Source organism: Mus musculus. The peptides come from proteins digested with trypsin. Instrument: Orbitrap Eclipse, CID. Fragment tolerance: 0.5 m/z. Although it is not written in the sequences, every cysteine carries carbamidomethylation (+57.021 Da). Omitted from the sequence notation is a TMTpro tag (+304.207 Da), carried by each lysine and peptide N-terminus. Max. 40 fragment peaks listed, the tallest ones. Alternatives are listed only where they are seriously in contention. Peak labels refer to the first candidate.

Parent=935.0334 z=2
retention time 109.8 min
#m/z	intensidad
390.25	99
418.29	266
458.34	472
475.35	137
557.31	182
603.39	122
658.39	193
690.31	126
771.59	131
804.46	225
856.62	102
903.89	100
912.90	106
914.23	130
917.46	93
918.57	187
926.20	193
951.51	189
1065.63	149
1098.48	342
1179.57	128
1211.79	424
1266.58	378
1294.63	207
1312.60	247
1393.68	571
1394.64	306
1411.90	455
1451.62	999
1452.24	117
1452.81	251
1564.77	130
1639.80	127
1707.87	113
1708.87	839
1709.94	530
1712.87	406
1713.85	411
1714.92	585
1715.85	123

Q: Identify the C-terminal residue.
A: Arginine, symbol R.

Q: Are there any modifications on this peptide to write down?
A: Modifications to report: none.

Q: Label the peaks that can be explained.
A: y4 (458.34), y5 +V (557.31), y6 +T (658.39), y7 +L (771.59), y8 +F (918.57), y9 +F (1065.63), y10 +N (1179.57), y11 +S (1266.58), y13 +GQ (1451.62), b1 +I (418.29), b2 +G (475.35), b3 +Q (603.39), b4 +S (690.31), b5 +N (804.46), b6 +F (951.51), b7 +F (1098.48), b8 +L (1211.79), b9 +T (1312.60), b10 +V (1411.90), b9-H2O (1294.63), b10-H2O (1393.68), a1 (390.25), precursor-H2O(2+) (926.20)

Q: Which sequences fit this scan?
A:
1. IGQSNFFLTVPVSR	99%

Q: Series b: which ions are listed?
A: b1, b2, b3, b4, b5, b6, b7, b8, b9 and b10.

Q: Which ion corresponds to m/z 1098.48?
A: Assignment for m/z 1098.48: b7, i.e. the first 7 residues (IGQSNFF), charge 1+.

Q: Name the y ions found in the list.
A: y4, y5, y6, y7, y8, y9, y10, y11 and y13.

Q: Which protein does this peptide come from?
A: Retinol-binding protein 3 (Rbp3, P49194), residues 271 to 284 (not unique: other genes encoding it, 1).